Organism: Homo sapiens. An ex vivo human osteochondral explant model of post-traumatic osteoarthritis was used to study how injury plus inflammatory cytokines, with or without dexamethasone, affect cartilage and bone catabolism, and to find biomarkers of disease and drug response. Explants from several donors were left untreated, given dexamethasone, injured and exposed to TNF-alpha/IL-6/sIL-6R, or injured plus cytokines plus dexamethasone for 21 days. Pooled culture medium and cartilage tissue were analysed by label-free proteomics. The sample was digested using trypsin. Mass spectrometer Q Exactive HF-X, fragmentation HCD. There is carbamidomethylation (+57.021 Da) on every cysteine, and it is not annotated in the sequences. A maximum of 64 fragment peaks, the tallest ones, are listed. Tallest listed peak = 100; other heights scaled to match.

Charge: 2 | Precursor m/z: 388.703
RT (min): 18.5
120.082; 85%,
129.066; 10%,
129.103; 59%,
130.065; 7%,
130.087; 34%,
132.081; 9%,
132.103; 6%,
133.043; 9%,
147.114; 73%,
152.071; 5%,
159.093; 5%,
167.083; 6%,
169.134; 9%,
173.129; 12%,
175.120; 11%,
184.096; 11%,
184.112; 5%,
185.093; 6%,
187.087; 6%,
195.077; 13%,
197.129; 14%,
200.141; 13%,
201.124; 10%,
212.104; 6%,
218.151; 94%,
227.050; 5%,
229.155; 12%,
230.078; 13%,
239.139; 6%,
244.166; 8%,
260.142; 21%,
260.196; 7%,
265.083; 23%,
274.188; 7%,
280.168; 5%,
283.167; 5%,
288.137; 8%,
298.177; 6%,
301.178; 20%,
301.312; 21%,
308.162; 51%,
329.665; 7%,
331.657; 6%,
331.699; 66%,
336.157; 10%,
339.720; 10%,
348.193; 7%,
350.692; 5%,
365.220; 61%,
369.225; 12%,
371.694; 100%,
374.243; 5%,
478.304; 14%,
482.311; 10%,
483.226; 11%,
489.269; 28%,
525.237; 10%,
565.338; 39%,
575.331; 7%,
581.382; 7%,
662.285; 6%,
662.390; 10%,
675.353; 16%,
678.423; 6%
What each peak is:
y1 +K: 147.114
y2 +A: 218.151
y5 +AEA: 489.269
y6 +W: 675.353
b2 +TW: 288.137
y1-H2O: 129.103
y1-NH3: 130.087
y2-H2O: 200.141
y2-NH3: 201.124
y6-NH3 2+: 329.665
a2: 260.142
imm. W: 159.093
Suggested sequence: TWAEAAK
Match confidence: fairly confident, 90%
PTMs: none
Calculated mass: 775.3865 Da
Cleavages seen: 4 of 6
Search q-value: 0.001
Protein: Putative Polycomb group protein ASXL2 (ASXL2, Q76L83)
Residues the ladder does not order: A3-A5